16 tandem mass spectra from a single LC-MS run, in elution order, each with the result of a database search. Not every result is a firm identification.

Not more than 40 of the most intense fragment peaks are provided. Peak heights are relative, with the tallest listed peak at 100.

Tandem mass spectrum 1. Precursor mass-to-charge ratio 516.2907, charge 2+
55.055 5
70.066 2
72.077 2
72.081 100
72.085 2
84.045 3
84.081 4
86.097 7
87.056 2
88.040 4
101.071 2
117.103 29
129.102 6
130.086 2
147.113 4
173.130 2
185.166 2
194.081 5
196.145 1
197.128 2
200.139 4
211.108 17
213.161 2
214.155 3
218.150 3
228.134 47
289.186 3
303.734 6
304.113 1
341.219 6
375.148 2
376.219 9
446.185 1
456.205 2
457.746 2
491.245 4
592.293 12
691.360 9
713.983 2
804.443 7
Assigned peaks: 72.081 (V immonium), 84.045 (Q-NH3 immonium), 84.081 (K-NH3 immonium), 86.097 (L/I immonium), 88.040 (D immonium), 101.071 (Q immonium), 129.102 (y1-H2O), 130.086 (y1-NH3), 147.113 (y1), 185.166 (internal-IV-CO), 200.139 (a2), 211.108 (b2-NH3), 213.161 (internal-IV), 218.150 (y2), 228.134 (b2), 289.186 (y3), 304.113 (internal-TDS), 341.219 (b3), 375.148 (internal-TDSA), 376.219 (y4), 457.746 (y9-H2O 2+), 491.245 (y5), 592.293 (y6), 691.360 (y7), 804.443 (y8)
Rank 1: VQIVTDSAAK
Assignment confidence: 99%

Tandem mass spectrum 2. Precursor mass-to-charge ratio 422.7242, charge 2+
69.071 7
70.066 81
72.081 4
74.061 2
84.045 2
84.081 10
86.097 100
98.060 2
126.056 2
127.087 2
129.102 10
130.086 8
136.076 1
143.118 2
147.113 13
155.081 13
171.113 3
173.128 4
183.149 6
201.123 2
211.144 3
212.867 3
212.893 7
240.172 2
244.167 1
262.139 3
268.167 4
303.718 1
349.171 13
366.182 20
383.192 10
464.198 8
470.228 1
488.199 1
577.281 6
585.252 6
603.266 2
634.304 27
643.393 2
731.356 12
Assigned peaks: 70.066 (P immonium), 84.081 (K-NH3 immonium), 86.097 (L/I immonium), 127.087 (internal-PG-CO), 129.102 (y1-H2O), 130.086 (y1-NH3), 143.118 (internal-GI-CO), 147.113 (y1), 155.081 (internal-PG), 171.113 (internal-GI), 183.149 (a2), 211.144 (b2), 240.172 (a3), 262.139 (y2), 268.167 (b3), 349.171 (y3), 366.182 (y7 2+), 383.192 (internal-PGID), 464.198 (y4), 577.281 (y5), 585.252 (internal-PGIDSD), 634.304 (y6), 731.356 (y7)
Rank 1: IPGIDSDK
Assignment confidence: 99%

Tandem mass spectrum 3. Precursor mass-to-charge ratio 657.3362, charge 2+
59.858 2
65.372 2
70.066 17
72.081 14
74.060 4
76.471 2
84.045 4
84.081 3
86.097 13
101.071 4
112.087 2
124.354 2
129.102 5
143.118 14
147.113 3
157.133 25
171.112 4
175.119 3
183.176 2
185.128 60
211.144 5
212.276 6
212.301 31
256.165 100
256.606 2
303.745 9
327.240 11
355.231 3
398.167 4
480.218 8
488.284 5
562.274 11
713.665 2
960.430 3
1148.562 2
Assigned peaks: 70.066 (P immonium), 72.081 (V immonium), 86.097 (L/I immonium), 112.087 (R-NH3 immonium), 143.118 (internal-AV-CO), 157.133 (a2), 171.112 (internal-AV), 175.119 (y1), 185.128 (b2), 256.165 (b3), 327.240 (a4), 355.231 (b4), 398.167 (internal-PGGAD), 480.218 (y9 2+), 562.274 (y4)
Rank 1: AIAVPGGADHYSR
Assignment confidence: 90%

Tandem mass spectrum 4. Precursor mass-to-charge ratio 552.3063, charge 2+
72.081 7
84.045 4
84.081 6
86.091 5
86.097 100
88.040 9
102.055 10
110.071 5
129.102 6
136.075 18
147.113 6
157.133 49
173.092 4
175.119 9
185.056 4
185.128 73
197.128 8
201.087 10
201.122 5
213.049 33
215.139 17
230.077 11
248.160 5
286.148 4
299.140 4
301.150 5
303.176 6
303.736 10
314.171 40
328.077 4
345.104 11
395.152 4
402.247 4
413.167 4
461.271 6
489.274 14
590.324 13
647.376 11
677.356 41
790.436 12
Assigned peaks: 72.081 (V immonium), 84.045 (E-H2O immonium), 86.097 (L/I immonium), 102.055 (E immonium), 157.133 (a2), 173.092 (internal-AE-CO), 175.119 (y1), 185.128 (b2), 201.087 (internal-AE), 201.122 (internal-IS), 286.148 (y2-NH3), 303.176 (y2), 314.171 (b3), 402.247 (y3), 489.274 (y4), 590.324 (y5), 677.356 (y6), 790.436 (y7)
Rank 1: LAEISTSVQR
Assignment confidence: 99%

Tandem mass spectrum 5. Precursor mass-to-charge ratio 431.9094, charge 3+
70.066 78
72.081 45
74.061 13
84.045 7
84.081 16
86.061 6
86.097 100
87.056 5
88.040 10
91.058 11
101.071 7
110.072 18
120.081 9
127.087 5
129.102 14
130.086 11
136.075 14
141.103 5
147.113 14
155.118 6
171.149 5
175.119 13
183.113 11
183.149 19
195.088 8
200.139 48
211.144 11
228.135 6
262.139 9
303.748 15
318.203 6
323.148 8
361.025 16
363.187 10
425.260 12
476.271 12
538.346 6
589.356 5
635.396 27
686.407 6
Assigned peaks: 70.066 (P immonium), 74.061 (y1 2+), 84.045 (Q-NH3 immonium), 84.081 (K-NH3 immonium), 86.097 (L/I immonium), 88.040 (D immonium), 101.071 (Q immonium), 110.072 (H immonium), 129.102 (y1-H2O), 130.086 (y1-NH3), 147.113 (y1), 183.149 (internal-PL-CO), 195.088 (b2), 211.144 (internal-PL), 262.139 (y2), 323.148 (b3), 363.187 (y3), 476.271 (y4), 589.356 (y5), 686.407 (y6)
Rank 1: GHQITAPLLTDK
Assignment confidence: 99%

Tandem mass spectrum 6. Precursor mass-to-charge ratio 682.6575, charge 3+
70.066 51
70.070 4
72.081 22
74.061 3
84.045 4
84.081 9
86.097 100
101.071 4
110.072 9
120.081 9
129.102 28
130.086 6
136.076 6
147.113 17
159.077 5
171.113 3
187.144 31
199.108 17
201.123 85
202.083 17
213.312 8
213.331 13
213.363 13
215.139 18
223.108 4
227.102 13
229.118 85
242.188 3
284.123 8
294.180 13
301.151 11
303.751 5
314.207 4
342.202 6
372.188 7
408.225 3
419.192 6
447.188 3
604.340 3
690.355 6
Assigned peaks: 70.066 (P immonium), 74.061 (y1 2+), 84.045 (E-H2O immonium), 84.081 (K-NH3 immonium), 86.097 (L/I immonium), 101.071 (Q immonium), 110.072 (H immonium), 120.081 (F immonium), 129.102 (y1-H2O), 130.086 (y1-NH3), 136.076 (Y immonium), 147.113 (y1), 199.108 (internal-PE-CO), 201.123 (a2), 227.102 (internal-PE), 229.118 (b2), 284.123 (internal-PEG), 294.180 (y2), 314.207 (a3), 342.202 (b3), 447.188 (internal-PEGY), 690.355 (y6)
Rank 1: DLLPEGYTNEHSPNGQFK
Assignment confidence: 90%

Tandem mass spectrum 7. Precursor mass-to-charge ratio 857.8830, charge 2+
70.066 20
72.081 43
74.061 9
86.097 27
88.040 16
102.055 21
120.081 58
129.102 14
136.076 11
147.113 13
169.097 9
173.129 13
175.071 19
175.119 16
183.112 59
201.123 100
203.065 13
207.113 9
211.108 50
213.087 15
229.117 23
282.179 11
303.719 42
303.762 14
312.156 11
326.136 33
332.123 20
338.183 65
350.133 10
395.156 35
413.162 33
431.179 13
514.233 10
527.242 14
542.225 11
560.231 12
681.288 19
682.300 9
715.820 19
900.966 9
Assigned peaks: 72.081 (V immonium), 86.097 (L/I immonium), 88.040 (D immonium), 102.055 (a1), 120.081 (F immonium), 136.076 (Y immonium), 175.071 (internal-DS-CO), 175.119 (y1), 201.123 (a2), 203.065 (internal-DS), 211.108 (b2-H2O), 229.117 (b2), 326.136 (b3-H2O), 332.123 (internal-DSF-H2O), 338.183 (y2), 350.133 (internal-DSF), 413.162 (b4-H2O), 431.179 (b4), 560.231 (b5-H2O), 681.288 (y5)
Rank 1: EVDSFLDEVNNDYR
Assignment confidence: 90%

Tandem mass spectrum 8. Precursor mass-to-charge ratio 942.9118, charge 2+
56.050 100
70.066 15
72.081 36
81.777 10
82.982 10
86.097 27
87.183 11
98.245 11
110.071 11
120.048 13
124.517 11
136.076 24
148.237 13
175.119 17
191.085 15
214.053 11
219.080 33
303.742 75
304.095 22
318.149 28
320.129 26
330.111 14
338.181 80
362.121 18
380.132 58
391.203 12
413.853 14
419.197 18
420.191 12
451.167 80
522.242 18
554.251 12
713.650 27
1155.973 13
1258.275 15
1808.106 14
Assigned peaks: 72.081 (V immonium), 86.097 (L/I immonium), 136.076 (Y immonium), 175.119 (y1), 191.085 (internal-M[Oxidation]A-CO), 219.080 (internal-M[Oxidation]A), 318.149 (internal-M[Oxidation]AV), 320.129 (internal-TM[Oxidation]A), 338.181 (y2), 362.121 (b3-H2O), 380.132 (b3), 419.197 (internal-TM[Oxidation]AV), 451.167 (b4), 522.242 (y8 2+), 554.251 (y4)
Rank 1: MTM[Oxidation]AVYEDFNITDYR
Assignment confidence: 50%
Also possible: M[Oxidation]TMAVYEDFNITDYR (40%)
The site of the modification is ambiguous.

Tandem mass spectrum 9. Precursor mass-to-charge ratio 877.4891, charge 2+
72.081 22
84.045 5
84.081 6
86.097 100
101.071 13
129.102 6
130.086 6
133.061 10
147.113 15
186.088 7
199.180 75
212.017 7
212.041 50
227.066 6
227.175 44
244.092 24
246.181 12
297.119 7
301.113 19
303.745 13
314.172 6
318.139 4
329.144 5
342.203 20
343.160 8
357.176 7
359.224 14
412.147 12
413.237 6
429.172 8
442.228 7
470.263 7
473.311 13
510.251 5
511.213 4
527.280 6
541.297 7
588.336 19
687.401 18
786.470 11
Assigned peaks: 72.081 (V immonium), 84.045 (Q-NH3 immonium), 84.081 (K-NH3 immonium), 86.097 (L/I immonium), 101.071 (Q immonium), 129.102 (y1-H2O), 130.086 (y1-NH3), 147.113 (y1), 186.088 (internal-QG), 199.180 (a2), 227.175 (b2), 244.092 (internal-DQ), 246.181 (y2), 301.113 (internal-DQG), 314.172 (internal-DVV), 329.144 (internal-VDN), 342.203 (b3), 343.160 (internal-QDV), 357.176 (internal-LDQ), 413.237 (internal-DVVV), 429.172 (internal-DQGQ), 442.228 (internal-QDVV), 470.263 (b4), 473.311 (y4), 510.251 (b5-NH3), 527.280 (b5), 588.336 (y5), 687.401 (y6), 786.470 (y7)
Rank 1: LLDQGQDVVVVDNLVK
Assignment confidence: 99%

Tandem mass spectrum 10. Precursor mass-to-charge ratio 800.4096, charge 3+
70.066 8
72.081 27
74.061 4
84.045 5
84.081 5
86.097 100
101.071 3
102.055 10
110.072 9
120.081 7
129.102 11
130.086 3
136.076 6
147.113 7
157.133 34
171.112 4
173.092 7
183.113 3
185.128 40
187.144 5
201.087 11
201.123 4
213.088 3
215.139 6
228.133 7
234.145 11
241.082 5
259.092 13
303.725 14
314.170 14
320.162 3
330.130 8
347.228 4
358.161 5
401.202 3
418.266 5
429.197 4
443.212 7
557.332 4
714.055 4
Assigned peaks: 72.081 (V immonium), 74.061 (y1 2+), 84.045 (E-H2O immonium), 84.081 (K-NH3 immonium), 86.097 (L/I immonium), 101.071 (Q immonium), 102.055 (E immonium), 110.072 (H immonium), 120.081 (F immonium), 129.102 (y1-H2O), 130.086 (y1-NH3), 147.113 (y1), 157.133 (a2), 171.112 (internal-AV), 173.092 (internal-TA), 185.128 (b2), 201.087 (internal-AE), 201.123 (y4-NH3 2+), 234.145 (y2), 241.082 (internal-EE-H2O), 259.092 (internal-EE), 314.170 (b3), 320.162 (internal-TAF), 330.130 (internal-AEE), 347.228 (y3), 358.161 (internal-EEV), 401.202 (internal-EVTA), 418.266 (y4), 429.197 (internal-AEEV), 443.212 (b4)
Rank 1: LAEEVTAFVHGQAAVEEAEALSK
Assignment confidence: 90%

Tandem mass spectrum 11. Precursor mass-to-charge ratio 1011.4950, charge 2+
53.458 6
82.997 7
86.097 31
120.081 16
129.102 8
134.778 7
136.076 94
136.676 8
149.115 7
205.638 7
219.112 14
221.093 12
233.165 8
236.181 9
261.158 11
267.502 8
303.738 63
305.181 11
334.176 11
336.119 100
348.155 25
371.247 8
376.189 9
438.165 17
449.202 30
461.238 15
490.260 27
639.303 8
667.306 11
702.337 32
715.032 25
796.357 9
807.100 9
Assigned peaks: 86.097 (L/I immonium), 120.081 (F immonium), 129.102 (y1-H2O), 136.076 (Y immonium), 219.112 (internal-FA), 221.093 (internal-GY), 233.165 (internal-LF-CO), 261.158 (internal-LF), 305.181 (y3), 334.176 (internal-GYL), 336.119 (b3), 348.155 (internal-FAE), 449.202 (b4), 461.238 (internal-LFAE), 490.260 (y5), 667.306 (b6), 702.337 (y7), 796.357 (b7)
Rank 1: DGYLFAELPSNLPDGQGTK
Assignment confidence: 90%

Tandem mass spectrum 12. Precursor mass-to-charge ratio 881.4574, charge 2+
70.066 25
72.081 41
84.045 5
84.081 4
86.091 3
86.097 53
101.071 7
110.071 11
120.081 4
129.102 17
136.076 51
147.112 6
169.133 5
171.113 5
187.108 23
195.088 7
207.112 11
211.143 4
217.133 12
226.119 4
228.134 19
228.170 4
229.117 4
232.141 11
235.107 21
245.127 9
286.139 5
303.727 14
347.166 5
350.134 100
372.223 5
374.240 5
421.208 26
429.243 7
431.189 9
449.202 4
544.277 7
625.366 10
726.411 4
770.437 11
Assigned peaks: 70.066 (P immonium), 72.081 (V immonium), 84.045 (E-H2O immonium), 84.081 (K-NH3 immonium), 86.097 (L/I immonium), 120.081 (F immonium), 129.102 (y1-H2O), 136.076 (Y immonium), 147.112 (y1), 171.113 (internal-LG), 207.112 (a2), 211.143 (internal-LP), 217.133 (internal-PF-CO), 228.134 (internal-NL), 235.107 (b2), 245.127 (internal-PF), 286.139 (internal-ADV), 350.134 (b3), 374.240 (y3), 421.208 (a4), 431.189 (b4-H2O), 449.202 (b4), 544.277 (internal-PFGEL), 770.437 (y7)
Rank 1: YADVPFGELPLGENLK
Assignment confidence: 90%

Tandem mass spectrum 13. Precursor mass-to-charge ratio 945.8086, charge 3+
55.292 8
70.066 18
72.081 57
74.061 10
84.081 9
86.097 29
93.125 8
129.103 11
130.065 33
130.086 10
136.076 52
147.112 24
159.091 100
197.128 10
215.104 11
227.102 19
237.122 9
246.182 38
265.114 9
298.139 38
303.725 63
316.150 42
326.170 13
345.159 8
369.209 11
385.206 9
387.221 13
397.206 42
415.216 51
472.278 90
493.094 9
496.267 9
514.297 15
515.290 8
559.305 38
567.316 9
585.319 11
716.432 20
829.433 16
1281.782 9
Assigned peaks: 70.066 (P immonium), 72.081 (V immonium), 74.061 (y1 2+), 84.081 (K-NH3 immonium), 86.097 (L/I immonium), 129.103 (y1-H2O), 130.086 (y1-NH3), 136.076 (Y immonium), 147.112 (y1), 159.091 (W immonium), 215.104 (b2), 227.102 (internal-PE), 246.182 (y2), 298.139 (b3-H2O), 316.150 (b3), 326.170 (internal-PEV), 385.206 (internal-VGLD), 387.221 (a4), 397.206 (b4-H2O), 415.216 (b4), 472.278 (y4), 496.267 (b5-H2O), 514.297 (b5), 559.305 (y5), 829.433 (y8)
Rank 1: VDTVVGLDGAVSDSAWTYAVGNVSPEVK
Assignment confidence: 90%

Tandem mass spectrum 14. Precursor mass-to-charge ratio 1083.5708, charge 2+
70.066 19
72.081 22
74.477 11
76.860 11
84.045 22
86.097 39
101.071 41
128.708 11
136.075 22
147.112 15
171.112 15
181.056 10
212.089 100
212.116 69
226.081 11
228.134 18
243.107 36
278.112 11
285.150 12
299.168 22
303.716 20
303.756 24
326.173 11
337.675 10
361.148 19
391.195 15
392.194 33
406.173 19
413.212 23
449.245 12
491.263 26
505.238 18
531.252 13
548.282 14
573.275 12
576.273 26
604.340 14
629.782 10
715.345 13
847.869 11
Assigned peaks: 70.066 (P immonium), 72.081 (V immonium), 84.045 (Q-NH3 immonium), 86.097 (L/I immonium), 101.071 (Q immonium), 136.075 (Y immonium), 147.112 (y1), 171.112 (b2), 299.168 (b3), 391.195 (internal-NYL), 392.194 (y3), 406.173 (internal-QNY), 413.212 (b4), 491.263 (y4), 505.238 (internal-VQNY), 548.282 (a5), 576.273 (b5), 604.340 (y5)
Rank 1: AVQNYLNVPIDTYALVNMK
Assignment confidence: 90%

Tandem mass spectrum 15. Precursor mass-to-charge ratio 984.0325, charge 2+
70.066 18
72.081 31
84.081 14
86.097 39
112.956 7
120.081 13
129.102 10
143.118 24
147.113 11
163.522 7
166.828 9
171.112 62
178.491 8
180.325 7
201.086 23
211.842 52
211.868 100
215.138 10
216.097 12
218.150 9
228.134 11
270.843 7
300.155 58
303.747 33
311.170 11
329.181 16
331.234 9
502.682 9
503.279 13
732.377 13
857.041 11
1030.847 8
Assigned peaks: 72.081 (V immonium), 84.081 (K-NH3 immonium), 86.097 (L/I immonium), 120.081 (F immonium), 129.102 (y1-H2O), 143.118 (a2), 147.113 (y1), 171.112 (b2), 201.086 (internal-AE), 215.138 (internal-TL), 216.097 (internal-NT), 218.150 (y2), 228.134 (internal-LN), 300.155 (b3), 311.170 (internal-LNT-H2O), 329.181 (internal-LNT), 331.234 (y3), 503.279 (y5), 732.377 (y8)
Rank 1: VAELNTLVTFFGATGDLAK
Assignment confidence: 90%

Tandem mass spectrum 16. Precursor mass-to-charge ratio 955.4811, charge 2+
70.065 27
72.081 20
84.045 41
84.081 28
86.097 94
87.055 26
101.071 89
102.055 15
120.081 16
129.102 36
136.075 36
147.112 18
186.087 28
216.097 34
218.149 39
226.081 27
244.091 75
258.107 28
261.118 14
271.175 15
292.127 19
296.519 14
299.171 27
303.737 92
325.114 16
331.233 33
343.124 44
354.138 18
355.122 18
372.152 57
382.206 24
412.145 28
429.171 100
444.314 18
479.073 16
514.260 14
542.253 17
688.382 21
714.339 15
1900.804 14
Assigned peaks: 84.045 (E-H2O immonium), 84.081 (K-NH3 immonium), 86.097 (L/I immonium), 87.055 (a1), 101.071 (Q immonium), 102.055 (E immonium), 120.081 (F immonium), 129.102 (y1-H2O), 136.075 (Y immonium), 147.112 (y1), 186.087 (internal-QG), 216.097 (a2), 218.149 (y2), 226.081 (b2-H2O), 244.091 (b2), 258.107 (internal-EQ), 292.127 (internal-YQ), 299.171 (internal-QGI), 331.233 (y3), 354.138 (b3-H2O), 355.122 (b3-NH3), 372.152 (b3), 412.145 (b4-NH3), 429.171 (b4), 444.314 (y4), 514.260 (a5), 542.253 (b5), 688.382 (y6)
Rank 1: NEQGIYQEFIDELLAK
Assignment confidence: 99%

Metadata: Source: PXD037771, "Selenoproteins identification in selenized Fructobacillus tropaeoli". Species of origin: Fructobacillus tropaeoli. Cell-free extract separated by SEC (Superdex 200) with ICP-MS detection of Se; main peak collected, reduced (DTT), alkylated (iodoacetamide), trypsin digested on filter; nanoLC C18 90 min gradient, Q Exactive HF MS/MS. Sample details: strain: CRL 2034; material: cell-free extract; medium: MRSf; time: 24 h growth; extract: size-exclusion chromatography selenium peak fraction, trypsin digest. Cleaved with trypsin. The fragmentation method was HCD, and the measurements were made on Q Exactive HF.